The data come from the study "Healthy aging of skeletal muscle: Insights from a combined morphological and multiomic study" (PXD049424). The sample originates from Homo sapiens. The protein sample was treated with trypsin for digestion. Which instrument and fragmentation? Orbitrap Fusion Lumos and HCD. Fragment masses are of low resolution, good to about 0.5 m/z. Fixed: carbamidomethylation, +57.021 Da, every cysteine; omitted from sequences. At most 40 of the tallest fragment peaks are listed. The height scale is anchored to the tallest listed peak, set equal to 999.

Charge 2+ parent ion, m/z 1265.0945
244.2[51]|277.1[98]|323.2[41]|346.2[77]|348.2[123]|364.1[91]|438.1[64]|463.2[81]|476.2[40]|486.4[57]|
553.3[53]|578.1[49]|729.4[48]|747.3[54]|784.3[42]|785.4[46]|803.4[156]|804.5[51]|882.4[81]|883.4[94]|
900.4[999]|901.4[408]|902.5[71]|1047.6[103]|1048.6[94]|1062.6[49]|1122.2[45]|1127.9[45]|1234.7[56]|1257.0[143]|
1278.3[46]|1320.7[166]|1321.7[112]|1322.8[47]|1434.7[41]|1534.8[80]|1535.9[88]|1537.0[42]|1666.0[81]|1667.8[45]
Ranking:
1. FESVSADQMTLSWFPPKDDGGSK (90%)
PTMs: none | Backbone bonds with an ion: 9 of 22 | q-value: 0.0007 | Taxon: Homo sapiens | Neutral mass: 2528.174 Da | Stretches of unproven order: F1-E2, V4-Q8, T10-L11, S12-W13, P16-D19, G20-K23
Fragment annotation: 348.2 y4, 803.4 y8, 900.4 y9, 1047.6 y10, 1320.7 y12, 1534.8 y14, 1666.0 y15, 277.1 b2, 364.1 b3, 785.4 y8-H2O, 882.4 y9-H2O, 883.4 y9-NH3, 346.2 b3-H2O, 463.2 y5 or b4, 1257.0 precursor-NH3^2, 804.5 y8+i, 901.4 y9+i, 1321.7 y12+i, 1535.9 y14+i